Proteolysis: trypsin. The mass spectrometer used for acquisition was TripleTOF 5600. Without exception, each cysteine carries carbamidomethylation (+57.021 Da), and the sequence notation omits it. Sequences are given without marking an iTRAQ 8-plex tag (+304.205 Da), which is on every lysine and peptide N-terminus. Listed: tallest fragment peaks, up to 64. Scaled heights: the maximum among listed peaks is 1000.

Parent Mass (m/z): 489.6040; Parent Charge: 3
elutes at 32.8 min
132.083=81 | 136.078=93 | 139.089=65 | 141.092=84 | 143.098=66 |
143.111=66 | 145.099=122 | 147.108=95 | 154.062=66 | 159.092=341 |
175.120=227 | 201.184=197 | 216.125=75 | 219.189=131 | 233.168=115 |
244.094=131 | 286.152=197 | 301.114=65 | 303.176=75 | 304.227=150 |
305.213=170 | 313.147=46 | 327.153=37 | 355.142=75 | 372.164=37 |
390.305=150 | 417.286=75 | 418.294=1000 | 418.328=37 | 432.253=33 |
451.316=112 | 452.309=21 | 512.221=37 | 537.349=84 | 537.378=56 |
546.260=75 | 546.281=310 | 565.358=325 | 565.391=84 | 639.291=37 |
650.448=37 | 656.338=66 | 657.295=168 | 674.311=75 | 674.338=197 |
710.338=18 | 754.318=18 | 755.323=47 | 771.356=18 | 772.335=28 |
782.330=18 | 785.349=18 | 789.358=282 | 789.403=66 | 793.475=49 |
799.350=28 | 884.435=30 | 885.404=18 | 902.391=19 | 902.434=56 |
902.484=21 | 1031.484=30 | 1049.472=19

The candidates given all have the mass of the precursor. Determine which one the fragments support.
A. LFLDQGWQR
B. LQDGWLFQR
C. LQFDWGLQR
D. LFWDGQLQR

Pick A, LFLDQGWQR. Ion matches (b and y): 9 for A, 3 for B, 3 for C and 5 for D.

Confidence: 0.99
Ions assigned: y1 (175.120), y2 (303.176), y4 (546.281), y5 (674.338), y6 (789.358), y7 (902.434), y8 (1049.472), b1 (418.294), b2 (565.358), b4 (793.475), y2-NH3 (286.152), y5-NH3 (657.295), y6-H2O (771.356), y6-NH3 (772.335), y7-H2O (884.435), y7-NH3 (885.404), y8-H2O (1031.484), a1 (390.305), a2 (537.378), a3 (650.448), int. DQ (244.094), int. DQG (301.114), int. QGW (372.164), imm. W (159.092), whole tag (305.213)